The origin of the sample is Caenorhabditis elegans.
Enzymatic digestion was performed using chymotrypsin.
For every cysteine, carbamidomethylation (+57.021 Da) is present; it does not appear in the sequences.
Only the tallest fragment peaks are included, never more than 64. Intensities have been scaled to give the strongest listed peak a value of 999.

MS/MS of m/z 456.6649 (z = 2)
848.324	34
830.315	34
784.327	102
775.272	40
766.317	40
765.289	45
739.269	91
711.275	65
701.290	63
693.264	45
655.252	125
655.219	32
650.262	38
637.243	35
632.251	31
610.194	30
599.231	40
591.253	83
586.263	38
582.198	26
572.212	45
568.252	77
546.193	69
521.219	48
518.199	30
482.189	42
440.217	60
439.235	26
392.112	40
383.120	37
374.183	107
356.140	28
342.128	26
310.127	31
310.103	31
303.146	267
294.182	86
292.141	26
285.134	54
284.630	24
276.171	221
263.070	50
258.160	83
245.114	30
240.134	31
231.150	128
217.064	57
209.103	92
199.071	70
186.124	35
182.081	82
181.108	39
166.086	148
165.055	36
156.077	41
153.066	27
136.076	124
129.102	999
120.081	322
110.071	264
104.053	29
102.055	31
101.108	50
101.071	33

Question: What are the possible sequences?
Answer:
1. M[Oxidation]DEM[Oxidation]AHF 0.99

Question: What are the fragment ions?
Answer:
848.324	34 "none"
830.315	34 "none"
784.327	102 "none"
775.272	40 "none"
766.317	40 "none"
765.289	45 "y6"
739.269	91 "none"
711.275	65 "none"
701.290	63 "y6-CH4SO"
693.264	45 "none"
655.252	125 "none"
655.219	32 "none"
650.262	38 "y5"
637.243	35 "none"
632.251	31 "y5-H2O"
610.194	30 "none"
599.231	40 "none"
591.253	83 "none"
586.263	38 "y5-CH4SO"
582.198	26 "none"
572.212	45 "none"
568.252	77 "none"
546.193	69 "none"
521.219	48 "y4"
518.199	30 "none"
482.189	42 "none"
440.217	60 "none"
439.235	26 "none"
392.112	40 "b3"
383.120	37 "none"
374.183	107 "y3"
356.140	28 "int. M[Oxidation]AH"
342.128	26 "none"
310.127	31 "none"
310.103	31 "none"
303.146	267 "y2"
294.182	86 "none"
292.141	26 "none"
285.134	54 "y2-H2O"
284.630	24 "none"
276.171	221 "none"
263.070	50 "b2"
258.160	83 "none"
245.114	30 "none"
240.134	31 "none"
231.150	128 "none"
217.064	57 "none"
209.103	92 "none"
199.071	70 "b2-CH4SO"
186.124	35 "none"
182.081	82 "none"
181.108	39 "none"
166.086	148 "y1"
165.055	36 "none"
156.077	41 "none"
153.066	27 "none"
136.076	124 "none"
129.102	999 "none"
120.081	322 "F immonium"
110.071	264 "H immonium"
104.053	29 "M immonium"
102.055	31 "E immonium"
101.108	50 "none"
101.071	33 "none"

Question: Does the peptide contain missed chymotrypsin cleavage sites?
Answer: It has none.

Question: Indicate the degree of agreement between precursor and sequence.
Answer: We calculate m/z 456.6649, so the error is -0.1 ppm.